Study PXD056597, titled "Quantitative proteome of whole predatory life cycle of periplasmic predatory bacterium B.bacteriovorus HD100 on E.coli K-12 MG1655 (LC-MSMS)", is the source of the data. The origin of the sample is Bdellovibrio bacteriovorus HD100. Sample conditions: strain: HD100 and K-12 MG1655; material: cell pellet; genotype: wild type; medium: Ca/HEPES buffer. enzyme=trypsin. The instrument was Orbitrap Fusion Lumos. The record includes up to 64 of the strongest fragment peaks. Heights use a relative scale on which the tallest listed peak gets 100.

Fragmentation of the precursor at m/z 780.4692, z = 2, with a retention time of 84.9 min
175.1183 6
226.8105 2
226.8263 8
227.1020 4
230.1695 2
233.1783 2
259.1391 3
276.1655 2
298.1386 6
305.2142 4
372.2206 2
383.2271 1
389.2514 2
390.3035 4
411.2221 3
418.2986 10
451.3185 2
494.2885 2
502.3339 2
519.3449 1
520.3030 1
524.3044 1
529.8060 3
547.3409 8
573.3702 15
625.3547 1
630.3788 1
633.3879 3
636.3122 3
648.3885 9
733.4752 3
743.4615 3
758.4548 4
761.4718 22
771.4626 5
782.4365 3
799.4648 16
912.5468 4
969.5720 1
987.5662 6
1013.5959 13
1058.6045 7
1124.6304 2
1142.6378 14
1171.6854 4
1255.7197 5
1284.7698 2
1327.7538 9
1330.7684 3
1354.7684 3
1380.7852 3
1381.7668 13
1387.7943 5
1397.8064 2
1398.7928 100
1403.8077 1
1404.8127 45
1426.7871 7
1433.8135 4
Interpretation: [TMTpro]-LETLPEAILTR
Reliability: very high
Modified residues: a TMTpro tag on the N-terminus; Chemical formula: C64[13C]7H123N15[15N]2O21; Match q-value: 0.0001; Source protein: DUF4142 domain-containing protein (Bd0172, Q6MRB8); Species: Bdellovibrio bacteriovorus; Order not fixed by the main ion series: P5-E6
Explained peaks:
- 175.1183: y1
- 259.1391: y2-NH3
- 276.1655: y2
- 298.1386: int(PEA)
- 305.2142: whole tag
- 372.2206: y3-NH3
- 389.2514: y3
- 390.3035: a1
- 411.2221: int(LPEA)
- 418.2986: b1
- 502.3339: y4
- 519.3449: a2
- 524.3044: int(PEAIL)
- 547.3409: b2
- 573.3702: y5
- 625.3547: int(PEAILT)
- 630.3788: b3-H2O
- 648.3885: b3
- 733.4752: a4
- 743.4615: b4-H2O
- 761.4718: b4
- 771.4626: precursor-H2O^2
- 782.4365: y7-NH3
- 799.4648: y7
- 912.5468: y8
- 987.5662: b6
- 1013.5959: y9
- 1058.6045: b7
- 1124.6304: y10-H2O
- 1142.6378: y10
- 1171.6854: b8
- 1284.7698: b9